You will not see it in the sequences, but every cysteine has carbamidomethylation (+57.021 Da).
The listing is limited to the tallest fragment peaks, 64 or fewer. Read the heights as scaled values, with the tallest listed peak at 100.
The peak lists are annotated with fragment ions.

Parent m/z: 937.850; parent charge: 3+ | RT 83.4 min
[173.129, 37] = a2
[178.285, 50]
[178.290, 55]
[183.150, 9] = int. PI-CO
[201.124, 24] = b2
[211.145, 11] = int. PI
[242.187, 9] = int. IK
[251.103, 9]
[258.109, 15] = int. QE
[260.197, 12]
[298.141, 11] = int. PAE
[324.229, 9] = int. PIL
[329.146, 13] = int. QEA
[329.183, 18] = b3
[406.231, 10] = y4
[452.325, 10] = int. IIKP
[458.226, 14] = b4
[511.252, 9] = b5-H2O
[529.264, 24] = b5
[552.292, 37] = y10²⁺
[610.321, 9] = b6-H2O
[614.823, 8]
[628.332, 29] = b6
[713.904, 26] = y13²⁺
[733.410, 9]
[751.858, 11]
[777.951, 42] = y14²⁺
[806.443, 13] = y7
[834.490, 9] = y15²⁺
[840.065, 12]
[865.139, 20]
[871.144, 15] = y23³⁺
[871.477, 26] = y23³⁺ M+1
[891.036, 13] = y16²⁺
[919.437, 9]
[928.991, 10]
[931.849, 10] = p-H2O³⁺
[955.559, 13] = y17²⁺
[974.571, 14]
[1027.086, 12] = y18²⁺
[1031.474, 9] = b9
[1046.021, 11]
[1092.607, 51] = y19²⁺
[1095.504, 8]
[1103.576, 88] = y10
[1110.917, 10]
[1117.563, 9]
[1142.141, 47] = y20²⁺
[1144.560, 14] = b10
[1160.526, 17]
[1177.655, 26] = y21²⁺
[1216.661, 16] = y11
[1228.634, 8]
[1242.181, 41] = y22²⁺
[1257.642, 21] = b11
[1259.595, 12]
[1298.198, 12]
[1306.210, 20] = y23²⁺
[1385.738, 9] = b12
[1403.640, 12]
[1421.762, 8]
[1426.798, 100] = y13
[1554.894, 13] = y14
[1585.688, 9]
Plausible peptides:
* SLQEAVME(me)EIIKPILPAEWLTSATK | 0.80
* SLQEAVMEE(me)IIKPILPAEWLTSATK | 0.10
These differ only in where the modification sits.
Source protein: S-adenosylmethionine synthase (metK, P0A819); Protein's organism: Escherichia coli

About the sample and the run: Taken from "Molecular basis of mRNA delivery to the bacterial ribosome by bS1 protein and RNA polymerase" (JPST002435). Derived from Escherichia coli. The sample: fraction: peptide SEC fraction 6. Proteins were proteolysed with trypsin. Acquisition: HCD on Orbitrap Fusion Lumos.